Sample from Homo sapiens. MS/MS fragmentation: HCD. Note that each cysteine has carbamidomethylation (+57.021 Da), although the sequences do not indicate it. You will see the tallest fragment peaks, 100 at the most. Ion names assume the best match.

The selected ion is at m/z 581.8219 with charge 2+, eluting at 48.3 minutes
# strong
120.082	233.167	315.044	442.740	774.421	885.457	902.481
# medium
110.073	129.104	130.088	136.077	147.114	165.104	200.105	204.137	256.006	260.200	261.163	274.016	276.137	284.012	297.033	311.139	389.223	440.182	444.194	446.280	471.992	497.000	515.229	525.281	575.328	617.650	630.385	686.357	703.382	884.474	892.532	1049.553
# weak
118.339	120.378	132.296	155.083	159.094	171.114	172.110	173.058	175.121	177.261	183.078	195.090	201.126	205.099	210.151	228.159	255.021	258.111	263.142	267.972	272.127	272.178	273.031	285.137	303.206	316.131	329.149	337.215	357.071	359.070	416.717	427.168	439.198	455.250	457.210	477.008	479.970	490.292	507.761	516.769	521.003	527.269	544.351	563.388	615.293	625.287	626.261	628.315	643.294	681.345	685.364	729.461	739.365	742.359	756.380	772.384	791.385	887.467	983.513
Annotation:
ion	m/z
y1 +K	147.114
y2 +L	260.200
y3 +W	446.280
y4 +E	575.328
y5 +Q	703.382
y6 +A	774.421
y7 +Q	902.481
y8 +F	1049.553
y8^2	525.281
b2 +LF	261.163
b3 +Q	389.223
y1-18	129.104
y1-17	130.088
y5-17	686.357
y7-18	884.474
y7-17	885.457
y7-18^2	442.740
y8-17^2	516.769
a2	233.167
QA-28 internal	172.110
QA internal	200.105
QE internal	258.111
FQ internal	276.137
AQE-18 internal	311.139
EW internal	316.131
AQE internal	329.149
QEW internal	444.194
QAQE internal	457.210
AQEW internal	515.229
immonium F	120.082
immonium W	159.094
Match: LFQAQEWLK
Chance of being right: 0.99
Molecular formula: C56H83N13O14; Mass error: +9.5 ppm; Matched intensity: 67%; Source protein: Integral membrane protein GPR180 (GPR180, Q86V85); Location: 73-81; Taxon: Homo sapiens; Order not fixed by the main ion series: none